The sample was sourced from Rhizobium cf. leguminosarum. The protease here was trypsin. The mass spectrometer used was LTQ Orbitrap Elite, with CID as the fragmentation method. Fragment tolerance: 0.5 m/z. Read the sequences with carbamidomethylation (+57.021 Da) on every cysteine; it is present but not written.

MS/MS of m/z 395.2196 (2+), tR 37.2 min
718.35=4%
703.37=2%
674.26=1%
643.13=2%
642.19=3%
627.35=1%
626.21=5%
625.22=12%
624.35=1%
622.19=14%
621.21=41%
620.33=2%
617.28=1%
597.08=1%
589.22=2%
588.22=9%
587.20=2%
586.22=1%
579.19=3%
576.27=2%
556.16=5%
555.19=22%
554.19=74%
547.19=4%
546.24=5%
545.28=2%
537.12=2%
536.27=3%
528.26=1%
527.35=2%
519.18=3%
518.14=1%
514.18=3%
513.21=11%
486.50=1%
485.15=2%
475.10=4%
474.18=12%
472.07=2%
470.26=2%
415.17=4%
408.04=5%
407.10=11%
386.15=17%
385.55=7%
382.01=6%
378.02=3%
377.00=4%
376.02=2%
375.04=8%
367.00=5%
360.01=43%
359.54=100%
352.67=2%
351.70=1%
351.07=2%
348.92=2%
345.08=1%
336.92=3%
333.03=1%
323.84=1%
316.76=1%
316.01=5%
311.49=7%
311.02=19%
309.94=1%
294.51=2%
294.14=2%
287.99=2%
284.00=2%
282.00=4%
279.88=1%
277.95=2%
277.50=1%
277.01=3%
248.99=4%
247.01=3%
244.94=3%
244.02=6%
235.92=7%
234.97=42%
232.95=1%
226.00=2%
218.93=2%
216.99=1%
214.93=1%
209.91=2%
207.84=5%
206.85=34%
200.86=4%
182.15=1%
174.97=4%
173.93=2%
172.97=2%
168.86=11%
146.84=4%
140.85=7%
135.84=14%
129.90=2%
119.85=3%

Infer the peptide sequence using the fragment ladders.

Neutral precursor mass: 788.425 Da, from m/z 395.2196 at charge 2+.

y-ion series, C-terminus onward, starting at 19.018 (water plus a proton):
y2 244.02: +225.00 = a gap (could be K/Q + P, in either order)
y3 375.04: +131.02 = M
y4 474.18: +99.14 = V
y5 621.21: +147.03 = F
y6 718.35: +97.14 = P
Delta (MH+ - last y): 71.08 = A

Beginning at a proton (1.007), read the b ions from the N-terminus:
b2 168.86: +167.85 = a gap (could be A + P, in either order)
b3 316.01: +147.15 = F
b4 415.17: +99.16 = V
b5 546.24: +131.07 = M
Mass difference, last b ion to MH+ minus H2O: 225.18 = a gap (could be K/Q + P, in either order)

What the steps support is APFVM(225.00 Da); they leave the rest open.

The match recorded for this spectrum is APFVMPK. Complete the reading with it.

PK weighs 225.148, for the gap of 225.00.
Calculated mass 788.425 Da; observed 788.425 Da.

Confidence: almost certain, 99%
Identified fragments: [(244.02, "y2"), (375.04, "y3"), (474.18, "y4"), (621.21, "y5"), (311.02, "y5^2"), (718.35, "y6"), (359.54, "y6^2"), (168.86, "b2"), (316.01, "b3"), (415.17, "b4"), (546.24, "b5"), (226.00, "y2-H2O"), (625.22, "b6-H2O"), (287.99, "a3"), (386.15, "prec-H2O^2"), (376.02, "y3 isotope"), (475.10, "y4 isotope"), (622.19, "y5 isotope"), (626.21, "b6-H2O isotope")]